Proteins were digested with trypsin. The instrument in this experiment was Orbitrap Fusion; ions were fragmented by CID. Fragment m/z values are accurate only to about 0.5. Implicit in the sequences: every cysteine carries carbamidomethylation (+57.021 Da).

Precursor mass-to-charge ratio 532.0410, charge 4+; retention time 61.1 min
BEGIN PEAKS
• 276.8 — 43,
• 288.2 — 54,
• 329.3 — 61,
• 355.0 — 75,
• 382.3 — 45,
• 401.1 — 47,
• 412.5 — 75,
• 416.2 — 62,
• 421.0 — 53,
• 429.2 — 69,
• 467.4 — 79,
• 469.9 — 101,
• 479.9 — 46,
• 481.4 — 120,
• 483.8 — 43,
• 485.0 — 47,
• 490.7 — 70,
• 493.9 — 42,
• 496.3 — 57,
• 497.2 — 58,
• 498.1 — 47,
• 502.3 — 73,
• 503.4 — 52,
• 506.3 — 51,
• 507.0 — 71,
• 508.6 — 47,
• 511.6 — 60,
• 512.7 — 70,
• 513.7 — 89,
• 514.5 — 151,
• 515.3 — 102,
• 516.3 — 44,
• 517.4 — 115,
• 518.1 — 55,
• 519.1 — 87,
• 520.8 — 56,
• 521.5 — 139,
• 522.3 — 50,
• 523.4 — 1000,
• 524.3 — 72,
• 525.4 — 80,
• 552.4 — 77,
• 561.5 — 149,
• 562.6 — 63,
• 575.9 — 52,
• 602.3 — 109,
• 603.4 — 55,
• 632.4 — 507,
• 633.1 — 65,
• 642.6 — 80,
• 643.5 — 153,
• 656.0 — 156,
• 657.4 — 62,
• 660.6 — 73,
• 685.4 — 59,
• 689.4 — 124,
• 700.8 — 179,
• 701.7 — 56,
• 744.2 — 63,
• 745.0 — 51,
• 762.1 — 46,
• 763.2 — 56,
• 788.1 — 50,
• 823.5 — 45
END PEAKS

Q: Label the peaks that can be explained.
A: 602.3 y5, 561.5 y9 2+, 700.8 y11 2+, 382.3 b4, 481.4 b5, 552.4 b6, 632.4 b12 2+, 603.4 y5 isotope

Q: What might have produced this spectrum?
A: KGPVVASSDYMKLFADQIR [99%]

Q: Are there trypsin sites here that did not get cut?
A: 2 (after K1 and K12).